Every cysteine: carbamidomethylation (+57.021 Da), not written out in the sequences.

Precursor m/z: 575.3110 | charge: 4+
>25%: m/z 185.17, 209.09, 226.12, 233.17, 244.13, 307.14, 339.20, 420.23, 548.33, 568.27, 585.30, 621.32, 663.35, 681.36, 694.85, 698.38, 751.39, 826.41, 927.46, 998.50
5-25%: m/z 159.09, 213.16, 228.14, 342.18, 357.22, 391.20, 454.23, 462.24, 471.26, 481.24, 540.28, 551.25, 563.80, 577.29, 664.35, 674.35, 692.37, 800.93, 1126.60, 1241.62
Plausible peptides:
1. DKLNNLVLFDKATYDKLCK - very strong, 99%
PTMs: only the fixed ones | Elemental formula: C103H168N26O31S | Bond coverage: 16 of 18 | Protein match: Small ribosomal subunit protein eS25 (RPS25, P62851) | Precursor neutral mass: 2297.215 Da
Marked peaks:
185.17	int. LV-CO
213.16	int. LV
226.12	b2-H2O+
228.14	int. LN
244.13	b2+
307.14	y2+
339.20	b3-H2O+
342.18	int. LNN
357.22	b3+
391.20	int. FDK
420.23	y3+
454.23	b4-NH3+
462.24	int. FDKA
471.26	b4+
548.33	y4+
563.80	y9++
568.27	b5-NH3+
585.30	b5+
621.32	y10++
663.35	y5+
681.36	b6-NH3+
694.85	y11++
698.38	b6+
751.39	y12++
800.93	y13++
826.41	y6+
927.46	y7+
998.50	y8+
1126.60	y9+
1241.62	y10+

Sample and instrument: Sample source (organism): Homo sapiens. For digestion, trypsin was used. Fragment ions were generated by HCD.